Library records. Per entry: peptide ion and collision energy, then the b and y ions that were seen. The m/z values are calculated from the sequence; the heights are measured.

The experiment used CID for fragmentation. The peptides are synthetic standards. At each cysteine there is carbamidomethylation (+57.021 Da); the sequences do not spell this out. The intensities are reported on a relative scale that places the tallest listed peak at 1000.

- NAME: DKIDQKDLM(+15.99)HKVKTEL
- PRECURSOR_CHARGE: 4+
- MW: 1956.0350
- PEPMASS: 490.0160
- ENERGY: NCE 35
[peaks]
239.822/40 y6+++
243.469/50 b6+++
244.129/60 b2+
245.647/10 y4++
261.145/20 y2+
357.213/110 b3+
359.229/70 y6++
362.192/40 y3+
364.701/10 b6++
372.214/20 y9+++
410.557/60 y10+++
414.205/30 b10+++
422.214/30 b7++
427.758/50 y7++
453.255/90 y11+++
456.903/340 b11+++
472.240/1000 b4+
478.756/300 b8++
495.941/250 y12+++
501.276/40 y8++
532.624/20 b13+++
534.284/60 y13+++
552.274/30 b9++
557.818/60 y9++
566.307/70 b14+++
571.978/160 y14+++
589.356/150 y5+
600.299/40 b5+
609.321/140 b15+++
614.677/50 y15+++
615.332/210 y10++
620.803/250 b10++
679.379/60 y11++
717.451/50 y6+
734.385/50 b12++
848.956/20 b14++
854.509/10 y7+

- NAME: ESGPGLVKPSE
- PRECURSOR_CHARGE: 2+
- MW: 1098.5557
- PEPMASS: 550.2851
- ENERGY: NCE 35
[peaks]
217.082/20 b2+
235.092/70 y2+
274.103/10 b3+
332.145/690 y3+
413.737/240 y8++
428.178/10 b5+
433.243/40 b9++
442.248/260 y9++
460.240/1000 y4+
476.759/20 b10++
485.764/20 y10++
541.262/160 b6+
559.309/550 y5+
640.330/210 b7+
672.393/100 y6+
729.414/60 y7+
768.425/180 b8+
826.467/90 y8+
865.478/10 b9+
883.488/110 y9+
952.510/40 b10+

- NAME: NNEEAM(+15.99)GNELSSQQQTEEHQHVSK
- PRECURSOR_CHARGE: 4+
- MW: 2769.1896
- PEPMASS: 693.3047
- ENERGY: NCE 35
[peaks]
229.093/20 b2+
333.213/20 y3+
358.136/30 b3+
470.272/20 y4+
487.178/40 b4+
493.571/20 y12+++
522.582/50 y13+++
547.765/20 y9++
551.592/80 y14+++
558.215/30 b5+
589.287/80 y15+++
611.794/40 y10++
632.301/20 y16+++
670.315/40 y17+++
675.823/170 y11++
705.251/50 b6+
738.334/60 y19+++
739.853/40 y12++
762.272/120 b7+
783.369/290 y13++
805.028/90 y21+++
826.885/1000 y14++
848.042/150 y22+++
875.369/20 b23+++
876.315/20 b8+
883.427/380 y15++
886.056/10 y23+++
947.948/100 y16++
1005.358/140 b9+
1033.480/30 y18++
1118.442/20 b10+

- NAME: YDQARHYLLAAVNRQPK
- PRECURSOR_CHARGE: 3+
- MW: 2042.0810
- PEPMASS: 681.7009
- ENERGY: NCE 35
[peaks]
244.166/77 y2+
371.222/77 y6++
372.224/96 y3+
386.180/96 b6++
407.156/77 b3+
442.259/96 y8++
467.712/577 b7++
478.193/19 b4+
498.801/154 y9++
524.254/712 b8++
528.325/77 y4+
555.343/58 y10++
580.796/558 b9++
616.315/635 b10++
634.294/77 b5+
636.875/96 y11++
642.368/365 y5+
651.833/231 b11++
701.367/77 b12++
705.404/115 y12++
741.437/365 y6+
758.389/19 b13++
771.353/212 b6+
783.455/38 y13++
812.474/519 y7+
818.973/77 y14++
836.439/308 b14++
883.003/96 y15++
883.511/692 y8+
900.469/1000 b15++
934.417/115 b7+
940.516/58 y16++
948.995/38 b16++
996.595/327 y9+
1047.501/96 b8+
1109.679/58 y10+
1160.585/38 b9+
1231.622/38 b10+
1302.659/19 b11+

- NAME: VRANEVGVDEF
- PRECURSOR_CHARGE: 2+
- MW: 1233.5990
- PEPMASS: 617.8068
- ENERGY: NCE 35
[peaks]
256.177/20 b2+
295.129/40 y2+
410.156/190 y3+
413.233/50 b8++
441.257/40 b4+
470.746/140 b9++
509.224/50 y4+
535.267/1000 b10++
566.246/220 y5+
570.299/240 b5+
665.314/200 y6+
669.368/490 b6+
726.389/100 b7+
794.357/30 y7+
825.458/880 b8+
940.485/220 b9+
979.437/40 y9+
1069.527/170 b10+

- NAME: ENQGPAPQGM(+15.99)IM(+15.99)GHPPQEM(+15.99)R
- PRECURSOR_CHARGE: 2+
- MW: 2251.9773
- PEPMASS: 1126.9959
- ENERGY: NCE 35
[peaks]
579.255/40 y4+
676.308/40 y5+
773.361/960 y6+
828.868/80 y14++
910.420/80 y7+
941.424/80 y17++
967.441/40 y8+
1062.475/1000 y19++
1431.618/40 y12+
1480.631/440 b14+

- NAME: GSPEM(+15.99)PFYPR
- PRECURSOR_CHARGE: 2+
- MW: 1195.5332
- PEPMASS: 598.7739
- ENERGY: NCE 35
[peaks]
272.172/60 y2+
435.235/30 y3+
518.192/60 b5+
526.747/1000 y8++
570.263/20 y9++
679.356/120 y5+
762.313/20 b7+
826.392/30 y6+
925.376/70 b8+
1052.487/10 y8+

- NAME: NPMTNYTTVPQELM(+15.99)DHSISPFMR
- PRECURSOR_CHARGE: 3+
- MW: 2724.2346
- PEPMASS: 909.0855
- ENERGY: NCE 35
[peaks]
343.143/30 b3+
419.218/10 y7++
444.191/40 b4+
487.747/20 y8++
550.281/40 y4+
558.234/30 b5+
618.779/10 y10++
637.313/50 y5+
675.321/20 y11++
721.297/100 b6+
739.842/20 y12++
750.397/20 y6+
803.871/30 y13++
822.345/30 b7+
837.429/40 y7+
852.398/1000 y14++
901.932/50 y15++
923.393/20 b8+
944.914/30 b16++
952.456/220 y16++
974.488/30 y8+
988.430/70 b17++
1002.979/470 y17++
1022.461/60 b9+
1044.972/30 b18++
1084.511/240 y18++
1088.488/30 b19++
1089.515/20 y9+
1119.514/30 b10+
1141.533/270 y19++
1192.057/450 y20++
1210.548/30 b21++
1236.550/20 y10+
1247.573/20 b11+
1257.577/30 y21++
1703.788/10 y14+